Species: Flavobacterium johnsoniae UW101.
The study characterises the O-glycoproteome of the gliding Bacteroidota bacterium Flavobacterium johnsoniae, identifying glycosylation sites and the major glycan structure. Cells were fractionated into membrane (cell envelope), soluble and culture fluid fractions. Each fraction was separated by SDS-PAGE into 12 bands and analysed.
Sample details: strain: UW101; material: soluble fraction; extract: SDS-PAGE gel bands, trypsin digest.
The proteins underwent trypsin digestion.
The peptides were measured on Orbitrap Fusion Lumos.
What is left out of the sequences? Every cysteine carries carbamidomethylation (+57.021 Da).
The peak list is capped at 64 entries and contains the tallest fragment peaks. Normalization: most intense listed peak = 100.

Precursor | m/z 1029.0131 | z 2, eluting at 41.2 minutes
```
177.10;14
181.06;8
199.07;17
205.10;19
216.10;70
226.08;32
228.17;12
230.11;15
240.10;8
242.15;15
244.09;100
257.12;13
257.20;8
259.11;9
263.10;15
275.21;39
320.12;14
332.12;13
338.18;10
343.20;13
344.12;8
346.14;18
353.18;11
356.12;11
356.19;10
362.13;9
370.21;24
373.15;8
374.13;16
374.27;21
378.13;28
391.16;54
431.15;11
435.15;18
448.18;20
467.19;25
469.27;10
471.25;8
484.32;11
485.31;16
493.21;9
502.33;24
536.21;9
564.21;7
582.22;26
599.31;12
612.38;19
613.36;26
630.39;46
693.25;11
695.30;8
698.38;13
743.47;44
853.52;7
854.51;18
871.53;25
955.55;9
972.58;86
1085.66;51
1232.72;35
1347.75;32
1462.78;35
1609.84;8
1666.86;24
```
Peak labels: y2 275.21 | y3 374.27 | y4 502.33 | y5 630.39 | y6 743.47 | y7 871.53 | y8 972.58 | y9 1085.66 | y10 1232.72 | y11 1347.75 | y12 1462.78 | y13 1609.84 | y14 1666.86 | b2 244.09 | b3 391.16 | b4 448.18 | y2-H2O 257.20 | y4-H2O 484.32 | y4-NH3 485.31 | y5-NH3 613.36 | y7-NH3 854.51 | y8-NH3 955.55 | b2-H2O 226.08 | b3-H2O 373.15 | b3-NH3 374.13 | b4-NH3 431.15 | b6-NH3 693.25 | a2 216.10 | internal FG-CO 177.10 | internal FG 205.10 | internal VK 228.17 | internal TQ 230.11 | internal QI 242.15 | internal QQ 257.12 | internal FD 263.10 | internal GFD 320.12 | internal LTQ 343.20 | internal QQV 356.19 | internal QIQ 370.21 | internal FDD 378.13 | internal GFDD 435.15 | internal FGFD 467.19 | internal IQQV 469.27 | internal TQIQ 471.25
Candidate sequences:
- NEFGFDDFLTQIQQVKK | 0.99
Mods: none
Elemental formula: C94H141N23O29
Calculated monoisotopic mass: 2056.0266 Da
Intensity explained: 83%
Backbone bonds with an ion: 14 of 16
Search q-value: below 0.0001
Protein: Signal recognition particle protein (ffh, A5FNE4)
Residues: 325-341
Taxon: Flavobacterium johnsoniae